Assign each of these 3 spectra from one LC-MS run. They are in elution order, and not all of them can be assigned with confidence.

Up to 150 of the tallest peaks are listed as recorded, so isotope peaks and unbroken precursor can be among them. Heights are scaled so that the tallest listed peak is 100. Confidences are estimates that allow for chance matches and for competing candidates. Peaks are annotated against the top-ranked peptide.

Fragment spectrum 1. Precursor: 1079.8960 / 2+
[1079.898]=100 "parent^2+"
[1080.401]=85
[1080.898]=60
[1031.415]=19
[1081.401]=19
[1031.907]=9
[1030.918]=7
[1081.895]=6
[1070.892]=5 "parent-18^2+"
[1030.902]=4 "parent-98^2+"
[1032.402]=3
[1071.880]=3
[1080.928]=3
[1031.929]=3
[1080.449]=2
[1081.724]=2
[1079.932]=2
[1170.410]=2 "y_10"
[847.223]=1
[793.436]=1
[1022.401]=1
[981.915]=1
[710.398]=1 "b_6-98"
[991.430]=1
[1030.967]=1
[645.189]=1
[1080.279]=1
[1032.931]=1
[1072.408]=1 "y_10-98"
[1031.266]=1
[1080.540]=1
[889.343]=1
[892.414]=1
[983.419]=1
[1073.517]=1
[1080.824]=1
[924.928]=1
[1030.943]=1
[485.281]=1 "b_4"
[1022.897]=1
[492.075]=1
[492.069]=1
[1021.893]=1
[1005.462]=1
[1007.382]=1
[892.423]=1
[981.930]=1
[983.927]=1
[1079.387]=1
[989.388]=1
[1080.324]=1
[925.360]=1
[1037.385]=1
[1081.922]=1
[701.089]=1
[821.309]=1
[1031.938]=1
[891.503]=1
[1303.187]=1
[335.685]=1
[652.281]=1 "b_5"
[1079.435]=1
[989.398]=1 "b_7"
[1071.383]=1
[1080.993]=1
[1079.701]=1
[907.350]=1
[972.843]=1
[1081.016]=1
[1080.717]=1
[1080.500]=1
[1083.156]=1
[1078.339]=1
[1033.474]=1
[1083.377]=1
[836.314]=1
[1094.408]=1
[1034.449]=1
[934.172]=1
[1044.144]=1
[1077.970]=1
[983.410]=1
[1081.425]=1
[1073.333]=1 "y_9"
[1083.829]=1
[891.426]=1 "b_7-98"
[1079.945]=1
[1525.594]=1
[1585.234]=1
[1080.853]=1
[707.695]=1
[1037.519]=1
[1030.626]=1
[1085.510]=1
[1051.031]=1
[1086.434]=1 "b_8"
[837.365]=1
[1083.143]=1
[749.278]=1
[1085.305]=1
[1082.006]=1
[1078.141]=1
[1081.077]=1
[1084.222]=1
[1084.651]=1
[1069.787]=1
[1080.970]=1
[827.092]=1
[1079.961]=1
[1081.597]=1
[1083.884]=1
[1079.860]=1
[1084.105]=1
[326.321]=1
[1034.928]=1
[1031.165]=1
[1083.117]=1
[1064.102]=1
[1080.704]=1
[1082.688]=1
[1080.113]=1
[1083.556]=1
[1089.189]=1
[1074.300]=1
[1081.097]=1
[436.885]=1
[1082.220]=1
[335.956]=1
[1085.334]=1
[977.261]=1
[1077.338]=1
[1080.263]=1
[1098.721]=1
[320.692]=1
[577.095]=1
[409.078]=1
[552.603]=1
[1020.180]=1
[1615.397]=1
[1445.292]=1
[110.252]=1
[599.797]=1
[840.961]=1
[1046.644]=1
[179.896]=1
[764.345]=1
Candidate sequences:
* SQIRS(ph)RT(ph)PSAS(ph)NDDQQE [less likely, 25%]
* SQIRS(ph)RT(ph)PS(ph)ASNDDQQE [less likely, 15%]
* S(ph)QIRSRT(ph)PSAS(ph)NDDQQE [less likely, 5%]
Positional isomers that this scan does not fully resolve.

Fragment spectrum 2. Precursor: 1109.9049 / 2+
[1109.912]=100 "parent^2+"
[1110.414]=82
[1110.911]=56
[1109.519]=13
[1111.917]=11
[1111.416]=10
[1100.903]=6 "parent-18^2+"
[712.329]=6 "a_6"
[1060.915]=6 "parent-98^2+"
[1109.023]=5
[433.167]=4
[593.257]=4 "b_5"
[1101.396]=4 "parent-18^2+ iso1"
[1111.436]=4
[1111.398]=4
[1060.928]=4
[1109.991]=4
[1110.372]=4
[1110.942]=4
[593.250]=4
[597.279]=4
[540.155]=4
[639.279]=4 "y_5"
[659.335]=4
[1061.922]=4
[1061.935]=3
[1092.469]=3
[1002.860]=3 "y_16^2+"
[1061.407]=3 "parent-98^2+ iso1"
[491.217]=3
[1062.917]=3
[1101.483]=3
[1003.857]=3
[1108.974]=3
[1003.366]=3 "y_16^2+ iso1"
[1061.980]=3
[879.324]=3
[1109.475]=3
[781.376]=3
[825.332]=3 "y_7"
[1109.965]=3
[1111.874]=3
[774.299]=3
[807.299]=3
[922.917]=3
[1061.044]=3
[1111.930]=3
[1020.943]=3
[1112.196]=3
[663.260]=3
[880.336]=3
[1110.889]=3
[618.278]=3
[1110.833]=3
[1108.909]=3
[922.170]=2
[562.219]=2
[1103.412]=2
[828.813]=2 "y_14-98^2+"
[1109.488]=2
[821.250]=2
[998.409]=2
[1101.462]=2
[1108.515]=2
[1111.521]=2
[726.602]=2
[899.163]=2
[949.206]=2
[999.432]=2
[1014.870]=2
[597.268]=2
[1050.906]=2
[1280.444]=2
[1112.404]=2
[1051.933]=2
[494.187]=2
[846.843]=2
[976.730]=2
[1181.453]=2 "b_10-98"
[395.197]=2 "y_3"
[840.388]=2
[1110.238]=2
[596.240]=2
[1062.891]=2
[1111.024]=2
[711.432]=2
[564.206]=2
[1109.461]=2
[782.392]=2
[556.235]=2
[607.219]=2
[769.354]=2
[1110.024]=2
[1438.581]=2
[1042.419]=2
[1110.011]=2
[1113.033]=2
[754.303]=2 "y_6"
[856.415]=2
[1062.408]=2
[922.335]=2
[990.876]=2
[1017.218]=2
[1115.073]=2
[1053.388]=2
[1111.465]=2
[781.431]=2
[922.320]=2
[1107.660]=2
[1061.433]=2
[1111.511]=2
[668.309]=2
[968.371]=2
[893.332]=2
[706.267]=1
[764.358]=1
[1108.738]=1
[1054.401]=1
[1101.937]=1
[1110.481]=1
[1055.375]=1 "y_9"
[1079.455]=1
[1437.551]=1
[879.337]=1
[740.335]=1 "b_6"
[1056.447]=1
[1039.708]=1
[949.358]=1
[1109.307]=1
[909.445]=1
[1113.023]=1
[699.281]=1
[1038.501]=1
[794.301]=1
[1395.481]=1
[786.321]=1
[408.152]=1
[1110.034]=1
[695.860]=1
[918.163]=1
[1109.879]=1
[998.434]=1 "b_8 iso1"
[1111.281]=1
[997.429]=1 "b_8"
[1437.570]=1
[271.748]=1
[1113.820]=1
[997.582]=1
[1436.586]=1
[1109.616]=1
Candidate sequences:
* VDYSQFQES(ph)DDADEDYGR [more likely than not, 80%]

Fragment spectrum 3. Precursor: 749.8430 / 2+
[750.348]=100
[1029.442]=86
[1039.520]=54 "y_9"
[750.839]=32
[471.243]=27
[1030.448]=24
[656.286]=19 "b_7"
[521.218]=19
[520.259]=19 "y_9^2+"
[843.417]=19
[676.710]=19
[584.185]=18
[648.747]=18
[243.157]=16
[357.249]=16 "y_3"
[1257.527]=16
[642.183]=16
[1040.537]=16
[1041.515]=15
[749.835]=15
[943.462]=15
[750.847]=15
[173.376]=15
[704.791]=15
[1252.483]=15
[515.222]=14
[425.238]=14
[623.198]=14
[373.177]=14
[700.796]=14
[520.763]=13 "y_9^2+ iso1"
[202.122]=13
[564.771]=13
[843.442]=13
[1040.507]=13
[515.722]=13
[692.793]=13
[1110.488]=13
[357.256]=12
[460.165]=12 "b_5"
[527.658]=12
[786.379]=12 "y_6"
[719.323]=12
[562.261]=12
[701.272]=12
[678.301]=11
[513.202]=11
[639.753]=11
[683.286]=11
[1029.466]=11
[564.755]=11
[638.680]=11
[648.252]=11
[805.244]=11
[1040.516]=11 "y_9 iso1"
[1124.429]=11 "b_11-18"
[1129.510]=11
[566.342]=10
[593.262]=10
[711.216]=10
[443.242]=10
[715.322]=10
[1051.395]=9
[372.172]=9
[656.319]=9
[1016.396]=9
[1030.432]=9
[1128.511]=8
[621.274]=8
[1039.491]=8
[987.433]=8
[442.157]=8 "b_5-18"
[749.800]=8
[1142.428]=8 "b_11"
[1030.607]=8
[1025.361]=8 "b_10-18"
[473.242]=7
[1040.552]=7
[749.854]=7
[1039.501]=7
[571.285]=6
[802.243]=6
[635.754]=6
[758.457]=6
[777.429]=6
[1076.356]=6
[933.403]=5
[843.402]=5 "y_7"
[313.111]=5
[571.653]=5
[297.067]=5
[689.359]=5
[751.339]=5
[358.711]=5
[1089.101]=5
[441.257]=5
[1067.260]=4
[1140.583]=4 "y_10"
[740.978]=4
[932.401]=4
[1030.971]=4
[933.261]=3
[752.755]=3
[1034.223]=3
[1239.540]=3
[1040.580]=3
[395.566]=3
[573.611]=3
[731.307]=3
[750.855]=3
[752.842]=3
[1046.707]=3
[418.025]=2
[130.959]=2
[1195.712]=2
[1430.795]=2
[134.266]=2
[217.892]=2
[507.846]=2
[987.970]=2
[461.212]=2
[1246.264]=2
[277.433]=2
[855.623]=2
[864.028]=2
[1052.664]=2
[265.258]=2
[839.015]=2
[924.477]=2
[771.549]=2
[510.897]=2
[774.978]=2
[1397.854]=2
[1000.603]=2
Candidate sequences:
* AGDDTPVGY(ph)SVPIK [about even, 50%]

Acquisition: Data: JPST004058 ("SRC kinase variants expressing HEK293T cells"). Source species: Homo sapiens. Conditions of this sample: strain: HEK293T; material: cell lysate; extract: TiO2 phosphopeptide enrichment. Protease used: trypsin.